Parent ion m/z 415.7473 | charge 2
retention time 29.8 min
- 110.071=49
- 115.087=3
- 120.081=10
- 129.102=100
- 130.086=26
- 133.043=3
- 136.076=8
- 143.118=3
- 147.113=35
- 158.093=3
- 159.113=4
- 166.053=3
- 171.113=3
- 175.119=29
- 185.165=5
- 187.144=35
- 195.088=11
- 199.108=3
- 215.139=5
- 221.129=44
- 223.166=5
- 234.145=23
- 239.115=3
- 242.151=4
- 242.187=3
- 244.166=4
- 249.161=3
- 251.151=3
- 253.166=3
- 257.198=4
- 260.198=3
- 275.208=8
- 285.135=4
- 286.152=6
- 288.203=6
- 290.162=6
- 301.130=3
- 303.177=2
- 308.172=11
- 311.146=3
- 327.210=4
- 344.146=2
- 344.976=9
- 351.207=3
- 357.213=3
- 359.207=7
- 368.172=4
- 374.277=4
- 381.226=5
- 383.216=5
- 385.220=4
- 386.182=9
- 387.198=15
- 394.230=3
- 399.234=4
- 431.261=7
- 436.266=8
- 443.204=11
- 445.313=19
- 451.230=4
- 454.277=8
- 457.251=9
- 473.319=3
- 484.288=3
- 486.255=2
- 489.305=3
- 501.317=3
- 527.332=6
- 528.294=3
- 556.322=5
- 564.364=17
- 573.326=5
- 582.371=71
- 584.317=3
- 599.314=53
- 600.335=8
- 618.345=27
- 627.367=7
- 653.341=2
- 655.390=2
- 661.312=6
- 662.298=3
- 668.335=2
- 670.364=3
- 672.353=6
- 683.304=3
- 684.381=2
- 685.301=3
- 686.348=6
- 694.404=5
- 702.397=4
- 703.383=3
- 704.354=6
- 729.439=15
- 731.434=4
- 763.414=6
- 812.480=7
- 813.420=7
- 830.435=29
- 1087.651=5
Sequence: TFHGIKK
Probability: 0.99
Next best: n/a
Elemental formula: C39H63N11O9 | Monoisotopic mass: 829.4810 Da | Bond coverage: 6 of 6
Fragment ions: y1-H2O+ = 129.102, y5+ = 582.371, immonium H = 110.071, a2+ = 221.129, y1+ = 147.113, y1-NH3+ = 130.086, y4+ = 445.313, y6+ = 729.439, b4+ = 443.204, int. HGI = 308.172, immonium F = 120.081, b3+ = 386.182, y2+ = 275.208, int. HGIK = 436.266, y2-H2O+ = 257.198, b3-H2O+ = 368.172, b6+ = 684.381

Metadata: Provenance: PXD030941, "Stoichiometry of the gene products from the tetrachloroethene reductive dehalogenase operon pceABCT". Digestion of the proteins employed trypsin. Acquisition was done on Orbitrap Exploris 480.